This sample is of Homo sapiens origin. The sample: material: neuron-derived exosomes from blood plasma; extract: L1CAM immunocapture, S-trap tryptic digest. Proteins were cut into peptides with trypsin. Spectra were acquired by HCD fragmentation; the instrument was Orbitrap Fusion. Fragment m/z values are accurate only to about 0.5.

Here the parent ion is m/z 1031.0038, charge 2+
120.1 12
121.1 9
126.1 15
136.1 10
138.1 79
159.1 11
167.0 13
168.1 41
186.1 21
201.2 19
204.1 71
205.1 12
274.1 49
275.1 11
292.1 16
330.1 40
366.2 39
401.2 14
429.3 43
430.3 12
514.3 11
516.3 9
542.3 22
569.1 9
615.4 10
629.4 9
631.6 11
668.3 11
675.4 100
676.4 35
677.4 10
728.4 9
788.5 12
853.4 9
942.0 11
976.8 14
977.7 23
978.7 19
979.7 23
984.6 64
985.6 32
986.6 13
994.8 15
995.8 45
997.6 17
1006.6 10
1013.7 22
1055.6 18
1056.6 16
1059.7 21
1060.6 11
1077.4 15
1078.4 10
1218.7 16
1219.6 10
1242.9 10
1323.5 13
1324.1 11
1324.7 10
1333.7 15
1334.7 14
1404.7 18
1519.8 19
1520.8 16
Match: AEEVIWDYAPVIPANMDK
Match confidence: high
Modifications: none | Formula: C94H141N21O29S | Intensity explained: 46% | Bond coverage: 11 of 17 | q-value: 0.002 | Protein: Coagulation factor V (F5, P12259) | Position in protein: 356-373 | Peptide ends: one end was not made by the enzyme
Annotated peaks:
| m/z | ion |
|---|---|
| 136.1 | immonium Y |
| 159.1 | immonium W |
| 201.2 | b2 |
| 330.1 | b3 |
| 401.2 | a4 |
| 429.3 | b4 |
| 430.3 | b4 M+1 |
| 514.3 | a5 |
| 542.3 | b5 |
| 675.4 | y6 |
| 676.4 | y6 M+1 |
| 728.4 | b6 |
| 788.5 | y7 |
| 984.6 | y9 |
| 985.6 | y9 M+1 |
| 995.8 | y17^2 |
| 1006.6 | b8 |
| 1055.6 | y10 |
| 1077.4 | b9 |
| 1078.4 | b9 M+1 |
| 1218.7 | y11 |
| 1219.6 | y11 M+1 |
| 1333.7 | y12 |
| 1334.7 | y12 M+1 |
| 1519.8 | y13 |
| 1520.8 | y13 M+1 |